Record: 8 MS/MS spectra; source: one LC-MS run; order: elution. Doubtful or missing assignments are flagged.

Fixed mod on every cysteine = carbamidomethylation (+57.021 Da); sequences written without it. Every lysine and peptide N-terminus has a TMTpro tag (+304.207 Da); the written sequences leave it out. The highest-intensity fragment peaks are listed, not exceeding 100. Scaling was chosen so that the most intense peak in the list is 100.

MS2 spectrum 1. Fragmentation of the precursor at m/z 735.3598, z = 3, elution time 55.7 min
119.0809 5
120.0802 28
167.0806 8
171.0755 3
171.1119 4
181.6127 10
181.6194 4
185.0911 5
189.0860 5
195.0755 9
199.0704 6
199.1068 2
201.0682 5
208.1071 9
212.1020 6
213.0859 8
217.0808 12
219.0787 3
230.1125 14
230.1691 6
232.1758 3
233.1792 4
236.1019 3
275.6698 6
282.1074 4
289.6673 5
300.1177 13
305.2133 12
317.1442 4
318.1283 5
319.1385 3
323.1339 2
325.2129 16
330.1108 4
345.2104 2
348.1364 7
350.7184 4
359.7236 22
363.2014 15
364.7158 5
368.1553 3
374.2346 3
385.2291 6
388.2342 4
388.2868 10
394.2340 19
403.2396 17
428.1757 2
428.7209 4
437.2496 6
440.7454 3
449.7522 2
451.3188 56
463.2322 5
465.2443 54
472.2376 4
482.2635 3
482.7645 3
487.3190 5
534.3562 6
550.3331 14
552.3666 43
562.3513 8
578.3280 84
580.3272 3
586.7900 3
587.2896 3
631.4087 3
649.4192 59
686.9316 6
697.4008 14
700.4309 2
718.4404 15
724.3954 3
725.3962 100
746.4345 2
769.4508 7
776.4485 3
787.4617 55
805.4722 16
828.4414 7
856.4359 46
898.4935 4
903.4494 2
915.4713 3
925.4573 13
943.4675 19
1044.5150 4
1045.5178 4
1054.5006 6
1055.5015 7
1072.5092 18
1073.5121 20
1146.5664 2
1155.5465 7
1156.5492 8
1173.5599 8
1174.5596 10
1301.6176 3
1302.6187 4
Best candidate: CIFMSETQSS[+79.9663]PTK
Certainty: 99%
Peak assignments: 725.3962 [b3], 578.3280 [b2], 649.4192 [y3], 451.3188 [y1], 465.2443 [b1], 856.4359 [b4], 552.3666 [y2], 120.0802 [F immonium], 359.7236 [y4-H3PO4^2+], 1073.5121 [b6 13C], 943.4675 [b5], 1072.5092 [b6], 403.2396 [y5-H3PO4^2+], 325.2129 [y3^2+], 805.4722 [y5-H3PO4], 718.4404 [y4-H3PO4], 550.3331 [a2], 697.4008 [a3], 230.1125 [int TQ], 300.1177 [int SET-H2O], 925.4573 [b5-H2O], 305.2133 [whole tag], 217.0808 [int SE], 1174.5596 [b7 13C], 1173.5599 [b7], 1156.5492 [b7-H2O 13C], 828.4414 [a4], 1155.5465 [b7-H2O], 1055.5015 [b6-H2O 13C], 534.3562 [y2-H2O], 437.2496 [a1], 212.1020 [int TQ-H2O], 199.0704 [int SE-H2O], 1054.5006 [b6-H2O], 189.0860 [int SE-CO], 201.0682 [int MS-H2O], 318.1283 [int SET], 317.1442 [int TQS], 1045.5178 [a6 13C], 171.1119 [int PT-CO], 1302.6187 [b8 13C], 1044.5150 [a6], 631.4087 [y3-H2O], 915.4713 [a5], 219.0787 [int MS], 1301.6176 [b8], 199.1068 [int PT], 903.4494 [y5]

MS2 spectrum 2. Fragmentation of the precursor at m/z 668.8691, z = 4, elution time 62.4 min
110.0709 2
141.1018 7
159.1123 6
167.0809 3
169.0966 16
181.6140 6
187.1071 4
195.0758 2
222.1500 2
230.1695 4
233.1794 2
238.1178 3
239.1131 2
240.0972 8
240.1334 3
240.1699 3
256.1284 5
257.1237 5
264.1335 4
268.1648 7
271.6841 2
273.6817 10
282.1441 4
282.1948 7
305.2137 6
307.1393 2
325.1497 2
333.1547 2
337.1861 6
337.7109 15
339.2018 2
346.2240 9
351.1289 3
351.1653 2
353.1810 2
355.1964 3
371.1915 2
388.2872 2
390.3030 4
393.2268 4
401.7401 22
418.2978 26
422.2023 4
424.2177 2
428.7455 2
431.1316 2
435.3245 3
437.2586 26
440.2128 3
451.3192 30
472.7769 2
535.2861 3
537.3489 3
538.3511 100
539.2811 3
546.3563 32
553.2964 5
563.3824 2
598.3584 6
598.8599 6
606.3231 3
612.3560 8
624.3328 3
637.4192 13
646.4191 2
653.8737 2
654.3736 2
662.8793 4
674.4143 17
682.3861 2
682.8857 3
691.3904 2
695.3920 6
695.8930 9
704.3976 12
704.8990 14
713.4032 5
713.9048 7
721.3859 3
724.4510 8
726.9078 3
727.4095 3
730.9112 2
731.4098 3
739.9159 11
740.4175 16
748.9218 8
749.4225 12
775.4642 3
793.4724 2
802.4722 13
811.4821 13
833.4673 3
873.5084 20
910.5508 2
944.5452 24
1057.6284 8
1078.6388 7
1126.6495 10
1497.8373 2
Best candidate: LQQQAALS[+79.9663]PTTAPAVSSVSK
Certainty: 98%
Peak assignments: 538.3511 [y2], 546.3563 [b2], 451.3192 [y1], 418.2978 [b1], 944.5452 [b6], 873.5084 [b5], 674.4143 [b3], 169.0966 [int AP], 802.4722 [b4], 811.4821 [y5], 637.4192 [y3], 1126.6495 [b8-H3PO4], 724.4510 [y4], 1057.6284 [b7], 141.1018 [int AP-CO], 268.1648 [int PAV], 1078.6388 [y8], 305.2137 [whole tag], 159.1123 [int VS-CO], 257.1237 [int QQ], 187.1071 [int VS], 390.3030 [a1], 355.1964 [int PAVS], 240.1334 [int APA], 539.2811 [int PTTAPA], 910.5508 [y6], 646.4191 [a3], 371.1915 [int PTTA], 793.4724 [y5-H2O], 339.2018 [int APAV]

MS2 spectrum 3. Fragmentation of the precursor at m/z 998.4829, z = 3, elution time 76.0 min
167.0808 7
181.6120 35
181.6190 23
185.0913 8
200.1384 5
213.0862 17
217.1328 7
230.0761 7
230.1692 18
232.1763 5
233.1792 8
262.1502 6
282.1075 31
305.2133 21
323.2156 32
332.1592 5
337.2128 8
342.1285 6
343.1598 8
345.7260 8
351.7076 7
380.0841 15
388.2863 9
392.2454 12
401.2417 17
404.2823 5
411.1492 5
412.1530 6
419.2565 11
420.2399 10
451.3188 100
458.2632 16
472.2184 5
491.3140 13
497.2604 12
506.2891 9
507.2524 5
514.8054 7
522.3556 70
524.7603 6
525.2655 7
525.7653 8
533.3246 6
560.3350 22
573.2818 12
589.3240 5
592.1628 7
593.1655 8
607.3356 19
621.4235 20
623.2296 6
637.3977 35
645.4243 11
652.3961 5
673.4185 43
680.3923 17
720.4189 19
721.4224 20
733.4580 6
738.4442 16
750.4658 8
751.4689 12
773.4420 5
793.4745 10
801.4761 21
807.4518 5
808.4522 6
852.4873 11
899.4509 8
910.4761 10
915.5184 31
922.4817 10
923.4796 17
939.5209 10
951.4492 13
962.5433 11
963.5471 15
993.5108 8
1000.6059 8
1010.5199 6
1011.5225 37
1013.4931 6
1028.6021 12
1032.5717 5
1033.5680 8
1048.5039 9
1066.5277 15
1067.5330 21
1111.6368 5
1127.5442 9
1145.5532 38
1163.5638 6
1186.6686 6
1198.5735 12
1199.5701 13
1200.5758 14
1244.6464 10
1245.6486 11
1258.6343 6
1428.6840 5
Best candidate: NSTLSDSGMIDNLPDS[+79.9663]PDEVAK
Certainty: 75%
Not ruled out: NSTLSDS[+79.9663]GMIDNLPDSPDEVAK (confidence 20%)
Localization is not certain.
Peak assignments under the best match: 451.3188 [y1], 522.3556 [y2], 305.2133 [whole tag], 621.4235 [y3], 607.3356 [b3], 720.4189 [b4], 380.0841 [int PDS[+79.9663]], 1066.5277 [b8], 419.2565 [b1], 962.5433 [y6], 922.4817 [b6], 506.2891 [b2], 750.4658 [y4], 343.1598 [int IDN], 592.1628 [int PDS[+79.9663]PD], 342.1285 [int PDE], 807.4518 [b5], 589.3240 [b3-H2O]

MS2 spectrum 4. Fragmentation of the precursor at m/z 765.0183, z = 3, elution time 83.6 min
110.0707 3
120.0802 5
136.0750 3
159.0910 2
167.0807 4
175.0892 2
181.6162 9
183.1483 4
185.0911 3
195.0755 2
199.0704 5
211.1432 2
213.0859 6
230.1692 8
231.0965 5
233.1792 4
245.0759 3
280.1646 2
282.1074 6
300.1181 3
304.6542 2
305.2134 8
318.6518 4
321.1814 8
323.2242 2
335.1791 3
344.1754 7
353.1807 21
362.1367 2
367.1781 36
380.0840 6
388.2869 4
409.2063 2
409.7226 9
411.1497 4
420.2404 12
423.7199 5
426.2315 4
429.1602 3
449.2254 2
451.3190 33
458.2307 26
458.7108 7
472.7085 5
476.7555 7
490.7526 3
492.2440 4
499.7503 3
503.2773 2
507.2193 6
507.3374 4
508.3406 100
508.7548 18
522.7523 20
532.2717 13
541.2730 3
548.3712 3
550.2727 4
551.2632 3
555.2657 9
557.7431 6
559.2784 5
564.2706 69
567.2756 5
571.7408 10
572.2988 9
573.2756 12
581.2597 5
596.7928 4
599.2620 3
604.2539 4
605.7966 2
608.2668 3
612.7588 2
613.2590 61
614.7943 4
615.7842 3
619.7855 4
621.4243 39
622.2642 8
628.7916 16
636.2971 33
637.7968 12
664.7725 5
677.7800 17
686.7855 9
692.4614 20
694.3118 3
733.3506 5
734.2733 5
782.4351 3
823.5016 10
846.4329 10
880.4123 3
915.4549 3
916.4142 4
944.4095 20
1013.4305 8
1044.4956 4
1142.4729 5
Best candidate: DM[+15.9949]S[+79.9663]PLS[+79.9663]ETEMALGK
Certainty: 99%
Peak assignments: 508.3406 [y2], 621.4243 [y3], 636.2971 [b3-H3PO4], 451.3190 [y1], 692.4614 [y4], 944.4095 [b5], 420.2404 [b1], 823.5016 [y5], 846.4329 [b5-H3PO4], 305.2134 [whole tag], 1013.4305 [b6-H3PO4], 567.2756 [b2], 1142.4729 [b7-H3PO4], 734.2733 [b3], 733.3506 [b4-H3PO4], 916.4142 [a5], 880.4123 [b5-CH4SO], 362.1367 [int TEM], 503.2773 [b2-CH4SO]

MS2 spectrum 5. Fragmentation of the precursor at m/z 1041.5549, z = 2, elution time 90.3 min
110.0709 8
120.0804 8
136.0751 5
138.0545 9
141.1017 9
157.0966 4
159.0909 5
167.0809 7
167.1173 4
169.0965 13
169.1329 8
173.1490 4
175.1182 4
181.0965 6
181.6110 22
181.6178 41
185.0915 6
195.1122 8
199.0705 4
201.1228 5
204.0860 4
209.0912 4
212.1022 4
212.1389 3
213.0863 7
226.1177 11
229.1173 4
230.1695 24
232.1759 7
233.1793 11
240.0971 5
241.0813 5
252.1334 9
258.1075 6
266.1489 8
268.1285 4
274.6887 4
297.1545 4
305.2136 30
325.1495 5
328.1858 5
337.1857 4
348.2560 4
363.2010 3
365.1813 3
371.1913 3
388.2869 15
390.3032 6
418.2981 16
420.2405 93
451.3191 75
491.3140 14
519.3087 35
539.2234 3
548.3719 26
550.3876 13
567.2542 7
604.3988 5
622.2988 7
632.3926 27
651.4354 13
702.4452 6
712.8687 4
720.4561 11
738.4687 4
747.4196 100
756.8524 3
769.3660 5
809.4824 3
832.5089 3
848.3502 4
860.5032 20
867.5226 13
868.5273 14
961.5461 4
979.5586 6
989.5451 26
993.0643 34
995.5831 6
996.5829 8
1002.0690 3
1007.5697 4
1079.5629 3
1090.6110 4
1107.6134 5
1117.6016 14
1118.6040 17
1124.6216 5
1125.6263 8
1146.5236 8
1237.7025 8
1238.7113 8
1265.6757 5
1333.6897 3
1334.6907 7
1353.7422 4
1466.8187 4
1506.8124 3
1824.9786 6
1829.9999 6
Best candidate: DVLDIEQFS[+79.9663]TVK
Certainty: 99%
Peak assignments: 747.4196 [b4], 420.2405 [b1], 451.3191 [y1], 519.3087 [b2], 305.2136 [whole tag], 632.3926 [b3], 989.5451 [b6], 860.5032 [b5], 1118.6040 [b7 13C], 491.3140 [a2], 1117.6016 [b7], 868.5273 [y5-H3PO4 13C], 550.3876 [y2], 867.5226 [y5-H3PO4], 651.4354 [y3], 720.4561 [y4-H3PO4], 120.0804 [F immonium], 1238.7113 [y8-H3PO4 13C], 1237.7025 [y8-H3PO4], 995.5831 [y6-H3PO4], 258.1075 [int EQ], 604.3988 [a3], 240.0971 [int EQ-H2O], 201.1228 [int TV], 1124.6216 [y7-H3PO4], 328.1858 [int VLD], 961.5461 [a6], 229.1173 [int LD], 371.1913 [int IEQ], 1333.6897 [b9-H3PO4], 832.5089 [a5]

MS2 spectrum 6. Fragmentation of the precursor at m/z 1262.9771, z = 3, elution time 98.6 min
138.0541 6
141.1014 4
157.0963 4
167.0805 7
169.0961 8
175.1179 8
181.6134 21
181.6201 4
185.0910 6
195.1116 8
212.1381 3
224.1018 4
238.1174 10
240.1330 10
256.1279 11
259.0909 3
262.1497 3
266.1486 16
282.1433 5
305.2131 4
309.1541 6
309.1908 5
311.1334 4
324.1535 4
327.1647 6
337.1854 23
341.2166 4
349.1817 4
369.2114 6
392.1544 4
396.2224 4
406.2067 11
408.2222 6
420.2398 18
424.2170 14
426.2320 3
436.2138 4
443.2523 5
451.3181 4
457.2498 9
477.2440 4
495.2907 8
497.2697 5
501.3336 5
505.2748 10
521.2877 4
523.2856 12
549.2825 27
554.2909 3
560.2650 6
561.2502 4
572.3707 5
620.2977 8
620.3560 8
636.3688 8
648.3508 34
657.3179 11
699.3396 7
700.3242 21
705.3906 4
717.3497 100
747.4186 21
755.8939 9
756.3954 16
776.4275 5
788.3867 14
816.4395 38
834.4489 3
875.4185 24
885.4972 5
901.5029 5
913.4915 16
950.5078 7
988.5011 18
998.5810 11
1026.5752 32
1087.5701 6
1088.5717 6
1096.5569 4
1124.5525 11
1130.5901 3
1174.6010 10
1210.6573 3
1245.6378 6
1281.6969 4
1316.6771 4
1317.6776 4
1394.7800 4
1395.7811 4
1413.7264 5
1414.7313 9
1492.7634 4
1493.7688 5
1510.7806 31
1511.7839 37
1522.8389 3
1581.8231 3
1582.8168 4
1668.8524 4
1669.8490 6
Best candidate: DEVVS[+79.9663]PLPSALQGPSGSLSAPPAASVISAPPSSSSR
Certainty: 99%
Peak assignments: 717.3497 [y7], 816.4395 [b5-H3PO4], 1511.7839 [y16 13C], 648.3508 [b3], 1026.5752 [b7-H3PO4], 1510.7806 [y16], 549.2825 [b2], 875.4185 [y9], 337.1854 [int APPA], 747.4186 [b4], 700.3242 [y7-NH3], 988.5011 [y10], 420.2398 [b1], 266.1486 [int APP], 756.3954 [y16^2+ 13C], 913.4915 [b6-H3PO4], 788.3867 [y8], 424.2170 [int PPAAS], 523.2856 [int PPAASV], 256.1279 [int PSA], 1124.5525 [b7], 1174.6010 [y12], 238.1174 [int PSA-H2O], 240.1330 [int PAA], 755.8939 [y16^2+], 1414.7313 [y15 13C], 620.2977 [y6], 620.3560 [a3], 175.1179 [y1], 169.0961 [int AP], 195.1116 [int PP], 167.0805 [int PS-H2O], 699.3396 [y7-H2O], 1669.8490 [y18 13C], 327.1647 [int PAAS], 1088.5717 [y11 13C], 1245.6378 [y13], 185.0910 [int PS], 1087.5701 [y11], 369.2114 [int LPSA], 497.2697 [int PSALQ], 1413.7264 [y15], 1493.7688 [b11 13C], 282.1433 [int PPS], 396.2224 [int LQGP], 1281.6969 [b10-H3PO4], 1096.5569 [a7], 1317.6776 [y14 13C], 157.0963 [int PS-CO], 1395.7811 [b11-H3PO4 13C], 141.1014 [int AP-CO], 349.1817 [y3], 521.2877 [a2], 1394.7800 [b11-H3PO4], 1316.6771 [y14], 436.2138 [y4], 305.2131 [whole tag], 1668.8524 [y18], 1492.7634 [b11], 1582.8168 [y17 13C], 1522.8389 [b12-H3PO4], 1210.6573 [b9-H3PO4], 1581.8231 [y17], 426.2320 [int PAASV], 262.1497 [y2], 554.2909 [int PSALQG]

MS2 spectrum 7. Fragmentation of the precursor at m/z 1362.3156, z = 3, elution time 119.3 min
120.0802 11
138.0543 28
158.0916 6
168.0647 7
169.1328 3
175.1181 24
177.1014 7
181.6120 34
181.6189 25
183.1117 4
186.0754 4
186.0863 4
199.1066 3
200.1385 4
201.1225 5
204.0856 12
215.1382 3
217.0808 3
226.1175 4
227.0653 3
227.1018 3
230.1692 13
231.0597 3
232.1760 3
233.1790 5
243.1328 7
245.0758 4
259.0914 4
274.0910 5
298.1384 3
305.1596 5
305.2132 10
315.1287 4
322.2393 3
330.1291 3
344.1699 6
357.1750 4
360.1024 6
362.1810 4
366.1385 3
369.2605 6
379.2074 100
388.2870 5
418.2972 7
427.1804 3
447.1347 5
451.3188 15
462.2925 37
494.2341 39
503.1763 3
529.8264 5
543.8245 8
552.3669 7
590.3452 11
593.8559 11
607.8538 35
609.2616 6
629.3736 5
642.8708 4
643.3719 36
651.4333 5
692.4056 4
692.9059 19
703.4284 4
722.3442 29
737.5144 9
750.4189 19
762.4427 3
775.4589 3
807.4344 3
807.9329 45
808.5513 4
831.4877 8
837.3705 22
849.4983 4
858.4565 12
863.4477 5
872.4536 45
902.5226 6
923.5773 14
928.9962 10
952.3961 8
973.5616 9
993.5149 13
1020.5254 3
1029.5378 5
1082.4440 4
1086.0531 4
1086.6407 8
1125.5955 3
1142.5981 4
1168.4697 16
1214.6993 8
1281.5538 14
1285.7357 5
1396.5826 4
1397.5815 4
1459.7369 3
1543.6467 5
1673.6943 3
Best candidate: KADYQAVDDEIEANLEEFDISEDDIDDGFR
Certainty: 99%
Peak assignments: 379.2074 [y3], 807.9329 [b9^2+], 872.4536 [b10^2+], 494.2341 [y4], 462.2925 [b3^2+], 643.3719 [b6^2+], 607.8538 [b5^2+], 722.3442 [y6], 175.1181 [y1], 837.3705 [y7], 692.9059 [b7^2+], 750.4189 [b8^2+], 1168.4697 [y10], 1281.5538 [y11], 923.5773 [b3], 993.5149 [b12^2+], 120.0802 [F immonium], 305.2132 [whole tag], 928.9962 [b11^2+], 737.5144 [b1], 543.8245 [b4^2+], 1086.6407 [b4], 1214.6993 [b5], 952.3961 [y8], 243.1328 [int EI], 158.0916 [y1-NH3], 360.1024 [int DDE], 609.2616 [y5], 369.2605 [b1^2+], 1543.6467 [y13], 863.4477 [b10-H2O^2+], 447.1347 [int SEDD], 1285.7357 [b6], 201.1225 [int IS], 305.1596 [y2-NH3], 245.0758 [int DE], 1397.5815 [y12 13C], 315.1287 [int EAN], 362.1810 [y3-NH3], 1396.5826 [y12], 186.0863 [int AN], 183.1117 [int IS-H2O], 1142.5981 [b15^2+], 259.0914 [int EE], 1086.0531 [b14^2+], 808.5513 [b2], 357.1750 [int NLE], 330.1291 [int VDD], 217.0808 [int SE], 1020.5254 [b13-NH3^2+], 215.1382 [int EI-CO], 227.0653 [int DE-H2O], 231.0597 [int DD]

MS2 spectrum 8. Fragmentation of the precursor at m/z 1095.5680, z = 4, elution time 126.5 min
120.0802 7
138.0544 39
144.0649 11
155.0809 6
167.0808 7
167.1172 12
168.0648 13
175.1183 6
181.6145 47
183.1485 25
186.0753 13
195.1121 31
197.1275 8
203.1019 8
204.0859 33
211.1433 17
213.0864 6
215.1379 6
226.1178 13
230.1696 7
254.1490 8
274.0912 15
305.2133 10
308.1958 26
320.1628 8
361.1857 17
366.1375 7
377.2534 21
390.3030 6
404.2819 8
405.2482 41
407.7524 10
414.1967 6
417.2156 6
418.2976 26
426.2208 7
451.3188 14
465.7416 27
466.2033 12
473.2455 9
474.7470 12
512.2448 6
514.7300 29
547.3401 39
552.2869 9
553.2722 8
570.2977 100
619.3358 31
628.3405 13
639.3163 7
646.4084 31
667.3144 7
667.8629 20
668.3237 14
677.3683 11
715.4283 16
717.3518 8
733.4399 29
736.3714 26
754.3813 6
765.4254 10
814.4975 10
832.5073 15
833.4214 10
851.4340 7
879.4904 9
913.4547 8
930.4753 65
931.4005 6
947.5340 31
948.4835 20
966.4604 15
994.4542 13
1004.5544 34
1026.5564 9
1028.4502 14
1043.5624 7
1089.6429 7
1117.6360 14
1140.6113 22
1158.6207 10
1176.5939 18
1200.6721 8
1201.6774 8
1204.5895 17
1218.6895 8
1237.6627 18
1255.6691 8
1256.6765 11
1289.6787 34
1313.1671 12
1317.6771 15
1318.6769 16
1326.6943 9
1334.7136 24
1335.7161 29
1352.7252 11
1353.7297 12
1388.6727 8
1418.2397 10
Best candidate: LEVSVDGLTLSPDPEERPGAEGAPLLPPPLPPPS[+79.9663]PPGSGR
Certainty: 99%
Peak assignments: 570.2977 [y6], 930.4753 [y10-H3PO4], 405.2482 [int LPPP], 547.3401 [b2], 1004.5544 [b7], 195.1121 [int PP], 947.5340 [b6], 619.3358 [y13-H3PO4^2+], 646.4084 [b3], 733.4399 [b4], 514.7300 [y10^2+], 1335.7161 [y14-H3PO4 13C], 465.7416 [y10-H3PO4^2+], 308.1958 [int LPP], 418.2976 [b1], 736.3714 [y8-H3PO4], 183.1485 [int PL-CO], 1334.7136 [y14-H3PO4], 1140.6113 [y12-H3PO4], 667.8629 [y14-H3PO4^2+], 1237.6627 [y13-H3PO4], 211.1433 [int PL], 715.4283 [b4-H2O], 832.5073 [b5], 1028.4502 [y10], 668.3237 [y13^2+], 1117.6360 [b8], 226.1178 [int PGA], 466.2033 [y9^2+], 167.1172 [int PP-CO], 833.4214 [y9-H3PO4], 814.4975 [b5-H2O], 305.2133 [whole tag], 552.2869 [y6-H2O], 473.2455 [y5], 1201.6774 [b9-H2O 13C], 553.2722 [y6-NH3], 1218.6895 [b9], 197.1275 [int LT-H2O], 320.1628 [y7-H3PO4^2+], 1200.6721 [b9-H2O], 1043.5624 [y11-H3PO4], 1089.6429 [a8], 639.3163 [y7-H3PO4], 155.0809 [int PG], 512.2448 [int PEER], 417.2156 [y9-H3PO4^2+], 213.0864 [int PD], 931.4005 [y9], 175.1183 [y1], 215.1379 [int LT], 390.3030 [a1]

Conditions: Sampled organism(s): Homo sapiens. Conditions of this sample: strain: RPE1; material: cells; tmt mix: wild type and Cdh1 mutant, barasertib and untreated. For digestion, trypsin was used. Fragmentation was carried out by HCD, with Orbitrap Eclipse as the instrument.